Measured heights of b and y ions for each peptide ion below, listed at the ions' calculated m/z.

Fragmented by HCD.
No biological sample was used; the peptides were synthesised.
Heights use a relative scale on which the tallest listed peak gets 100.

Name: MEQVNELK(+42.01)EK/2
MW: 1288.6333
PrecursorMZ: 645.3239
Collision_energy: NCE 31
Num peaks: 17
147.113 11 y1+
261.090 59 b2+
276.155 19 y2+
389.149 72 b3+
401.719 3 y6++
446.261 62 y3+
451.253 1 y7++
488.217 7 b4+
515.282 4 y8++
559.345 44 y4+
602.260 1 b5+
688.388 24 y5+
731.303 3 b6+
802.430 100 y6+
901.499 67 y7+
1029.557 40 y8+
1158.600 12 y9+

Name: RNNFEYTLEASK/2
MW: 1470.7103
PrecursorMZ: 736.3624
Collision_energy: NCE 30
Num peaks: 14
147.113 43 y1+
234.145 100 y2+
305.182 86 y3+
434.225 29 y4+
463.212 29 b7++
547.309 14 y5+
584.275 14 b9++
661.305 43 b5+
824.369 29 b6+
925.416 57 b7+
1038.500 43 b8+
1167.543 86 b9+
1238.580 57 b10+
1325.612 29 b11+

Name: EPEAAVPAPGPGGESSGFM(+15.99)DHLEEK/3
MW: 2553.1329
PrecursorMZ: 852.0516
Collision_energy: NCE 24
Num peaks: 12
498.219 4 b5+
597.288 10 b6+
655.341 2 y5+
765.378 1 b8+
818.351 2 y15++
846.862 1 y16++
895.388 34 y17++
930.907 4 y18++
979.433 100 y19++
1028.968 14 y20++
1064.472 4 y8+
1100.005 1 y22++

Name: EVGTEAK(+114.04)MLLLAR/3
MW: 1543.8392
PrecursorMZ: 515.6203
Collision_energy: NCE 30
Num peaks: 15
175.119 24 y1+
229.118 15 b2+
236.666 4 y4++
246.156 21 y2+
359.240 63 y3+
472.324 100 y4+
479.797 9 y7++
515.315 22 y8++
585.408 58 y5+
630.361 8 y10++
650.352 5 b11++
658.871 14 y11++
716.449 48 y6+
958.587 7 y7+
1073.530 3 b9+

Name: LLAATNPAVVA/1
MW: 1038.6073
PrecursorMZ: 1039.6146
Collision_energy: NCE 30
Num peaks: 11
227.175 25 b2+
288.192 7 y3+
298.213 46 b3+
369.250 25 b4+
456.282 100 y5+
470.297 17 b5+
570.325 9 y6+
584.340 52 b6+
681.393 14 b7+
752.430 28 b8+
851.499 21 b9+

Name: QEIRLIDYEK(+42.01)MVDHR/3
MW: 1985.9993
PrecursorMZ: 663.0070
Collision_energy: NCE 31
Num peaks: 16
175.119 21 y1+
263.640 3 y4++
312.178 94 y2+
414.213 21 y6++
427.205 18 y3+
526.273 33 y4+
560.266 13 y8++
657.314 100 y5+
827.419 38 y6+
865.456 13 y13++
868.489 33 b7+
929.978 5 y14++
956.462 12 y7+
1031.552 13 b8+
1119.525 6 y8+
1160.595 36 b9+

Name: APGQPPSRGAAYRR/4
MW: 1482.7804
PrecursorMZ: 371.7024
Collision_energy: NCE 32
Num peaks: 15
169.097 4 b2+
175.119 50 y1+
345.193 8 y9+++
347.193 3 y6++
377.544 75 y10+++
439.237 21 y12+++
460.241 8 b10++
468.760 3 y8++
471.588 2 y13+++
517.286 41 y9++
548.283 5 b6+
565.812 100 y10++
629.842 3 y11++
658.353 10 y12++
693.379 2 y6+

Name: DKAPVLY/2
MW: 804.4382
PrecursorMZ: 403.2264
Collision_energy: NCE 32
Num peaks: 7
182.081 100 y1+
244.129 10 b2+
295.165 15 y2+
315.166 23 b3+
412.219 9 b4+
511.287 43 b5+
624.372 11 b6+